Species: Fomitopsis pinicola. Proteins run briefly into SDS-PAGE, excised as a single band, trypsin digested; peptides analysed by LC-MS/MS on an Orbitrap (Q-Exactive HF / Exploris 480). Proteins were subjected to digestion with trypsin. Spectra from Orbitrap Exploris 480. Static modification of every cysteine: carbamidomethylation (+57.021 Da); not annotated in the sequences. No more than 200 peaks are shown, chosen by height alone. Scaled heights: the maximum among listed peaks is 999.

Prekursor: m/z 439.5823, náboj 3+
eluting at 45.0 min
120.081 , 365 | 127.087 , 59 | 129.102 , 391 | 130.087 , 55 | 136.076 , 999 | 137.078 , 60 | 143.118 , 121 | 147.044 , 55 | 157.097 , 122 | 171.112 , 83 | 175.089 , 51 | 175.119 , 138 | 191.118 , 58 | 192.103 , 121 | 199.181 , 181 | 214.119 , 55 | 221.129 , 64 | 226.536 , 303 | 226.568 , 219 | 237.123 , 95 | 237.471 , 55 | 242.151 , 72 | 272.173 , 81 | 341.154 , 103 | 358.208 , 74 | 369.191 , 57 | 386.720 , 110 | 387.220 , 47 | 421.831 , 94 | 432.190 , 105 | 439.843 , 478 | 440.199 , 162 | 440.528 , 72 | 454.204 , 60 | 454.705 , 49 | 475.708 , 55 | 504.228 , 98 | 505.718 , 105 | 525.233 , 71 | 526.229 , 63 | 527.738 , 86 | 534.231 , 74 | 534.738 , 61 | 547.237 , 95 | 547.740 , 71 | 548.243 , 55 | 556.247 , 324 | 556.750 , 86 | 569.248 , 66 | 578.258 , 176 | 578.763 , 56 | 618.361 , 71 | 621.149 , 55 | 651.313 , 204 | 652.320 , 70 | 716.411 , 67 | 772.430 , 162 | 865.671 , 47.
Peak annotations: y1 175.12; y5 618.36; y6 2+ 358.21; y7 772.43; y7 2+ 386.72; b2 157.10; b3 214.12; a2 129.10; internal-GIA 242.15; imm. F 120.08; y7 2+ 13C 387.22
Best match: GVGIAFGPDVTKR
Chance of being right: 0.99
Error: +0.2 ppm
Bonds covered: 6 of 12
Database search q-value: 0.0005
Precursor neutral mass: 1315.725 Da
Order not shown by the fragments: G1-V2, I4-F6, D9-K12